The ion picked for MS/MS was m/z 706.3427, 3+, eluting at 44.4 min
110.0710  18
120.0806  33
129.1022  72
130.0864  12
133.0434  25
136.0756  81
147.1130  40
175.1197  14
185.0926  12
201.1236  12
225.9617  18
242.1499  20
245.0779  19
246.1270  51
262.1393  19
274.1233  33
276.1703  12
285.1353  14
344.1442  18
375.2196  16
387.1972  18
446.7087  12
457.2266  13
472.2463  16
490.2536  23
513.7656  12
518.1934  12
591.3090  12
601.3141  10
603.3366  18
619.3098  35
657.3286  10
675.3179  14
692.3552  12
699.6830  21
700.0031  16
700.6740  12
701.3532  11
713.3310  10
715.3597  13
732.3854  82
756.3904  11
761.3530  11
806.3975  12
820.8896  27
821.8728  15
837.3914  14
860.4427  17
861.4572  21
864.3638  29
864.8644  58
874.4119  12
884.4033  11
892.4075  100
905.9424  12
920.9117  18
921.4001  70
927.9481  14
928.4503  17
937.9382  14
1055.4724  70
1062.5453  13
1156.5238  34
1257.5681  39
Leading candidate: FKDEVLQTTYC(cam)EIDLDK
Confidence: 0.99
Also possible: none close
Molecular formula: C93H145N21O33S; Monoisotopic mass: 2116.0034 Da; Mass error: +1.3 ppm; Explained intensity: 58%; Bond coverage: 12 of 16; Precursor neutral mass: 2116.006 Da; Order not shown by the fragments: F1-K2, D3-V5, C11-E12
Assigned peaks:
110.0710  18 = none
120.0806  33 = immonium F
129.1022  72 = y1-H2O+
130.0864  12 = y1-NH3+
133.0434  25 = immonium C(cam)
136.0756  81 = immonium Y
147.1130  40 = y1+
175.1197  14 = none
185.0926  12 = none
201.1236  12 = none
225.9617  18 = none
242.1499  20 = internal LQ
245.0779  19 = internal DE
246.1270  51 = none
262.1393  19 = y2+
274.1233  33 = none
276.1703  12 = b2+
285.1353  14 = none
344.1442  18 = internal DEV
375.2196  16 = y3+
387.1972  18 = none
446.7087  12 = y7++
457.2266  13 = internal DEVL
472.2463  16 = y4-H2O+
490.2536  23 = y4+
513.7656  12 = none
518.1934  12 = internal C(cam)EID
591.3090  12 = none
601.3141  10 = none
603.3366  18 = y5+
619.3098  35 = b5+
657.3286  10 = none
675.3179  14 = none
692.3552  12 = none
699.6830  21 = none
700.0031  16 = none
700.6740  12 = precursor-NH3+++
701.3532  11 = none
713.3310  10 = none
715.3597  13 = b6-NH3+
732.3854  82 = b6+
756.3904  11 = none
761.3530  11 = none
806.3975  12 = none
820.8896  27 = none
821.8728  15 = none
837.3914  14 = none
860.4427  17 = b7+
861.4572  21 = none
864.3638  29 = none
864.8644  58 = none
874.4119  12 = y7-H2O+
884.4033  11 = none
892.4075  100 = y7+
905.9424  12 = none
920.9117  18 = none
921.4001  70 = none
927.9481  14 = none
928.4503  17 = b15++
937.9382  14 = none
1055.4724  70 = y8+
1062.5453  13 = b9+
1156.5238  34 = y9+
1257.5681  39 = y10+

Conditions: The biological source of the sample is Scophthalmus maximus. Experimental condition: material: liver lipid droplets; time: 48 hours post-injection; treatment: PBS injection (control). Cleavage enzyme: trypsin. The mass spectrometer used was Q Exactive HF, with HCD as the fragmentation method.